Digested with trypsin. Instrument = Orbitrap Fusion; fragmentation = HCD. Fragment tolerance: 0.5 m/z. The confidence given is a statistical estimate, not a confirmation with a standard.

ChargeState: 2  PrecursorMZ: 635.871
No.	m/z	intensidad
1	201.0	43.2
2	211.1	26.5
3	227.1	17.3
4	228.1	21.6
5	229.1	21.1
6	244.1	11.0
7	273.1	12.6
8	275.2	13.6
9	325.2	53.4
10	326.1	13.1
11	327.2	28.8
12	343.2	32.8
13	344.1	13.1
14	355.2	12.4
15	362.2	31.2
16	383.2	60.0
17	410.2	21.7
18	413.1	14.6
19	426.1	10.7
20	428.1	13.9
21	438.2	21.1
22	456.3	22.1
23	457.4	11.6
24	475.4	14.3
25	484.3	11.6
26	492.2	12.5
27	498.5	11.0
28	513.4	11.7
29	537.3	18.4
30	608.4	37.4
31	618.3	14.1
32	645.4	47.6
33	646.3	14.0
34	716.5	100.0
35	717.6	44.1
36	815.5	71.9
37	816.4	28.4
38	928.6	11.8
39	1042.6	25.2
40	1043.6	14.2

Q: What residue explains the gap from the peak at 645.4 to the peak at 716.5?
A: Spacing 71.1 -> alanine (A), residue mass 71.0.

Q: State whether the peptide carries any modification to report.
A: No modifications to list.

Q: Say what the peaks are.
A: 201.0 a2; 211.1 b2-H2O; 275.2 y3; 325.2 b3-H2O; 343.2 b3; 362.2 y4; 438.2 b4-H2O; 456.3 b4; 475.4 y5; 537.3 b5-H2O; 608.4 b6-H2O; 645.4 y7; 646.3 y7 iso1; 716.5 y8; 717.6 y8 iso1; 815.5 y9; 816.4 y9 iso1; 928.6 y10; 1042.6 y11; 1043.6 y11 iso1

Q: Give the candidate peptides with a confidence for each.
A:
1) EVNLVAGLISAGK, 0.99

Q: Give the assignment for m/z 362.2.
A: The signal at m/z 362.2 is annotated y4: the last 4 residues (SAGK), charge 1+.

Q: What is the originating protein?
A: Signal recognition particle subunit SRP72 (At1g67680, Q9FXD4), residues 160 to 172 (not unique: other genes encoding it, 3).